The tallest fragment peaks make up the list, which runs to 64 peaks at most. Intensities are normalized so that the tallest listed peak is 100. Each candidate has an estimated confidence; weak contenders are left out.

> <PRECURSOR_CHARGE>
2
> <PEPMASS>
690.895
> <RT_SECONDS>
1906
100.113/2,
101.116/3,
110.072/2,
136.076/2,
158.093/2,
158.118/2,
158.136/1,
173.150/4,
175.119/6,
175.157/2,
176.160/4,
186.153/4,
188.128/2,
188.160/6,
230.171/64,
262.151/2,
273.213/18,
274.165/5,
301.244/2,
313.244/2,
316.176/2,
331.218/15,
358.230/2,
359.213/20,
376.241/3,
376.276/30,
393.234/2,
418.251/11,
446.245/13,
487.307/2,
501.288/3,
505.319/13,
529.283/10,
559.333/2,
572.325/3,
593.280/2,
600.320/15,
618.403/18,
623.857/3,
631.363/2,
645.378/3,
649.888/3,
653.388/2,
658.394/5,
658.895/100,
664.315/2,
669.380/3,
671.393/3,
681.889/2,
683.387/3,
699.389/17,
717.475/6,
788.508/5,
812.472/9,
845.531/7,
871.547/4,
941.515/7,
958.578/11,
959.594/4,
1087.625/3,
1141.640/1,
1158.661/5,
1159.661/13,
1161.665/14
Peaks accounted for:
- y1, 376.276
- y2, 505.319
- y3, 618.403
- y4, 717.475
- y5, 788.508
- b1, 359.213
- b2, 446.245
- b3, 593.280
- b4, 664.315
- y2-H2O, 487.307
- y6-CH4SO, 871.547
- y7-CH4SO, 958.578
- b3-CH4SO, 529.283
- b4-CH4SO, 600.320
- b5-CH4SO, 699.389
- b6-CH4SO, 812.472
- b7-CH4SO, 941.515
- a1, 331.218
- a2, 418.251
- prec-CH4SO++, 658.895
- prec-H2O++, 681.889
- intact tag, 230.171
Possible peptides:
- (+229.16)-ESM(+15.99)AVLEK(+229.16): very high
Modifications: a TMT 6/10/11-plex tag on the N-terminus, oxidation on M3 and a TMT 6/10/11-plex tag on K8
Elemental formula: C54[13C]8H107N11[15N]2O19S
Calculated mass: 1379.7736 Da
Protein match: Calcium-binding protein 39 (Cab39, Q06138)
Protein positions: 21-28

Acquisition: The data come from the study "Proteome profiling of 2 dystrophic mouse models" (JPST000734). Sampled organism(s): Mus musculus. The protease here was trypsin. How were the spectra acquired? On Q Exactive, using HCD.